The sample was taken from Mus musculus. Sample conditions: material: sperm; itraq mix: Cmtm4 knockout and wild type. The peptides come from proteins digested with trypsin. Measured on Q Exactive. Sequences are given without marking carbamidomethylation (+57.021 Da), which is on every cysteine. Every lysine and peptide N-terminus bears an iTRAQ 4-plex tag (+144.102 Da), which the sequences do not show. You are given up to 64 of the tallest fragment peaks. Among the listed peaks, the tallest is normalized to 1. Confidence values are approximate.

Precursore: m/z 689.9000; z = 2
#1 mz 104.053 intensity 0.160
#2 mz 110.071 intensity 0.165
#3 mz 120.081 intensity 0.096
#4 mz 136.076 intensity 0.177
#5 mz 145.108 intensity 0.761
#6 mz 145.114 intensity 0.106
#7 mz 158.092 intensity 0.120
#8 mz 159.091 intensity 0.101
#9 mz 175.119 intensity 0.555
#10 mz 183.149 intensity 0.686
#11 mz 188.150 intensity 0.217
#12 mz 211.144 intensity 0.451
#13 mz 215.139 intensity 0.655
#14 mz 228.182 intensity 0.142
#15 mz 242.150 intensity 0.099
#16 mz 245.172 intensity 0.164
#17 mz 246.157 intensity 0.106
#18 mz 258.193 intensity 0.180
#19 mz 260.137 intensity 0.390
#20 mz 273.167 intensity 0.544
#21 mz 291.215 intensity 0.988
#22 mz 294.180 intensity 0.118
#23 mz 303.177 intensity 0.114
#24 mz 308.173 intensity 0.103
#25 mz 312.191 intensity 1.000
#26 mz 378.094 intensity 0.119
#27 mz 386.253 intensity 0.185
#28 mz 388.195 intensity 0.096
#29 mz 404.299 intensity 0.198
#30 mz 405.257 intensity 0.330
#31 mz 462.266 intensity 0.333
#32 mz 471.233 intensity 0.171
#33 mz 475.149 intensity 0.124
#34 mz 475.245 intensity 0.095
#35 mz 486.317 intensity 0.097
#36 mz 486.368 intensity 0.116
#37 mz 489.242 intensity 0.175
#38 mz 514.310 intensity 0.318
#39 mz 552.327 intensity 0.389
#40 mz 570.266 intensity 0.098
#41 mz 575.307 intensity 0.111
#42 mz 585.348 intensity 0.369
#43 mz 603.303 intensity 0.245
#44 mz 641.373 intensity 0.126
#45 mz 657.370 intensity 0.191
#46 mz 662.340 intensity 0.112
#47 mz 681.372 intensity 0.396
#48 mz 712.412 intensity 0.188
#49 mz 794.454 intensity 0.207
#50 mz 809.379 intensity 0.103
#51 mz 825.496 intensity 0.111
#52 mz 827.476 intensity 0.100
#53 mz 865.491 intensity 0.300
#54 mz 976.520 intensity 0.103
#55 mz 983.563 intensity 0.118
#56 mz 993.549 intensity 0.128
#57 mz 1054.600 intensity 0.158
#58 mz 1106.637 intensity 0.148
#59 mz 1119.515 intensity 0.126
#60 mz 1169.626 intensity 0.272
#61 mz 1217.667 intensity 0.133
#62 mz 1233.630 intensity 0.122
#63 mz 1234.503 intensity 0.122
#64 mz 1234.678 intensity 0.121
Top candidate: QLQAIEFNK
Posterior probability: 0.99
Also possible: none found
PTMs: only the fixed ones
Elemental formula: C57[13C]6H103N15[15N]2O17
Calculated mass: 1377.7860 Da
Mass error: -0.4 ppm
Matched intensity: 37%
Bonds covered: 8 of 8
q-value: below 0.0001
Source protein: Signal recognition particle subunit SRP72 (Srp72, F8VQC1)
Organism: Mus musculus
Precursor neutral mass: 1377.785 Da
Marked peaks: 291.215 is y1, 145.108 is tag ion, 273.167 is b1, 681.372 is y4, 552.327 is y3, 585.348 is b4, 405.257 is y2, 514.310 is b3, 865.491 is y6, 794.454 is y5, 386.253 is b2, 245.172 is a1, 1106.637 is y8, 993.549 is y7, 976.520 is y7-NH3, 827.476 is b6, 486.317 is a3, 120.081 is F immonium